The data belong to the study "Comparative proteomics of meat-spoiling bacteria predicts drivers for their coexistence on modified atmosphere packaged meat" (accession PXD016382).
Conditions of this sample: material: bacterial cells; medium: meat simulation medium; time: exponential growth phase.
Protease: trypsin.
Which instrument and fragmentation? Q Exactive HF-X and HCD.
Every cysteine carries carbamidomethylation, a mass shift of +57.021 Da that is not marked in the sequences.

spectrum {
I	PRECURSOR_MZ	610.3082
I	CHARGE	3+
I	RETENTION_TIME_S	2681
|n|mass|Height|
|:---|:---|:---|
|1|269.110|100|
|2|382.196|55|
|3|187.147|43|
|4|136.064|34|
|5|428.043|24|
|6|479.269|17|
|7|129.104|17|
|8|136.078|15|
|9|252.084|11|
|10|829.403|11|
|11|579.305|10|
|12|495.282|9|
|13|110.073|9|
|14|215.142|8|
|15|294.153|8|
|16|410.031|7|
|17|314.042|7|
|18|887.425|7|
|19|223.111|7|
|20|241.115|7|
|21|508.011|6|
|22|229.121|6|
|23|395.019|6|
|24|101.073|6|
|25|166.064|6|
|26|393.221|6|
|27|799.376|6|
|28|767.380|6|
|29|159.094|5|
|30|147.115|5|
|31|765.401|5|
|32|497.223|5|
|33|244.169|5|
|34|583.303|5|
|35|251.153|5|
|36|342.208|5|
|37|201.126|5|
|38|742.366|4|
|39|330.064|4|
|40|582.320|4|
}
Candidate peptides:
1. TIQEKDDGISYWVM[Oxidation]K (0.99)
Mods: oxidation on M14
Chemical formula: C81H125N19O27S
Error: +17.2 ppm
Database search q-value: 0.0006
Neutral mass: 1827.903 Da
Stretches of unproven order: T1-I2, Q3-G8
Fragment matches:
ion	m/z
imm Q	101.07
y1-H2O	129.10
imm Y	136.08
y1	147.12
imm W	159.09
a2	187.15
b2	215.14
y2	294.15
y3	393.22
y4	579.31
y5	742.37
y6-CH4SO	765.40
y13-NH3^2+	799.38
y6	829.40
b8	887.43